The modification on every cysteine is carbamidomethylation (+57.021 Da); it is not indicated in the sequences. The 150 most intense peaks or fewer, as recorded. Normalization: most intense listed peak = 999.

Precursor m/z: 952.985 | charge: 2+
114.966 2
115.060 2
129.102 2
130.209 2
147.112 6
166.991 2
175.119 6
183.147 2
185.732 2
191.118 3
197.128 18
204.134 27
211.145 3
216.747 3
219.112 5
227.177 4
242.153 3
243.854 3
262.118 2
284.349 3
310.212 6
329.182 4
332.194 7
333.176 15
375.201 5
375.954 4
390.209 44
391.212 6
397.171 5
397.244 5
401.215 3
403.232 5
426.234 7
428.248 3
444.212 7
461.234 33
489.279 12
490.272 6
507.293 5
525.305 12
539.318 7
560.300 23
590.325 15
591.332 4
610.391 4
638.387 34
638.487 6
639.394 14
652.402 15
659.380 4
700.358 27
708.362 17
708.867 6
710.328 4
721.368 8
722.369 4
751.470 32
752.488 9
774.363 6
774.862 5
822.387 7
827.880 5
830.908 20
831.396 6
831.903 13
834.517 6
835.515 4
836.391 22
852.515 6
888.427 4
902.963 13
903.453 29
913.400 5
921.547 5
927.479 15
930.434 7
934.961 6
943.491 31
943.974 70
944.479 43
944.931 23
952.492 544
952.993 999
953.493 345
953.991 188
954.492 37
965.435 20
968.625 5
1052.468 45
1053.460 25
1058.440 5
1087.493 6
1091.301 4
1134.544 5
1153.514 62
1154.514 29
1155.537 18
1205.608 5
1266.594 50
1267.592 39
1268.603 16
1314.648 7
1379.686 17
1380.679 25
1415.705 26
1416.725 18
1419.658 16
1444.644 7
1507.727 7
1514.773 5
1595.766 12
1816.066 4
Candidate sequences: {"VPLSQLLTSEDMTVSQR at M+1": "highly likely"}
Calculated mass: 1902.9721 Da
Share of listed intensity explained: 83%
Source protein: Extended synaptotagmin-2 (ESYT2, A0FGR8)
Residues: 618-634
Precursor neutral mass: 1903.955 Da (M+1 peak)
Ion assignments:
175.119 y1
183.147 int. PL-CO
197.128 b2
211.145 int. PL
227.177 int. LL
310.212 b3
329.182 int. LSQ
390.209 y3
391.212 y3 M+1
397.244 b4
426.234 int. PLSQ
489.279 y4
507.293 b5-H2O
525.305 b5
539.318 int. PLSQL
590.325 y5
591.332 y5 M+1
610.391 a6
638.387 b6
639.394 b6 M+1
652.402 int. PLSQLL
721.368 y6
722.369 y6 M+1
751.470 b7
834.517 b8-H2O
835.515 b8-H2O M+1
836.391 y7
852.515 b8
902.963 y16²⁺
921.547 b9-H2O
943.491 parent-H2O²⁺
943.974 parent-NH3²⁺
944.479 parent-NH3²⁺ M+1
952.492 parent²⁺
952.993 parent²⁺ M+1
953.493 parent²⁺ M+2
953.991 parent²⁺ M+3
965.435 y8
1052.468 y9
1153.514 y10
1154.514 y10 M+1
1266.594 y11
1267.592 y11 M+1
1268.603 y11 M+2
1314.648 b12
1379.686 y12
1380.679 y12 M+1
1415.705 b13
1507.727 y13
1514.773 b14

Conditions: Biological source: Homo sapiens. Proteins were digested with trypsin. Dissociation method: HCD.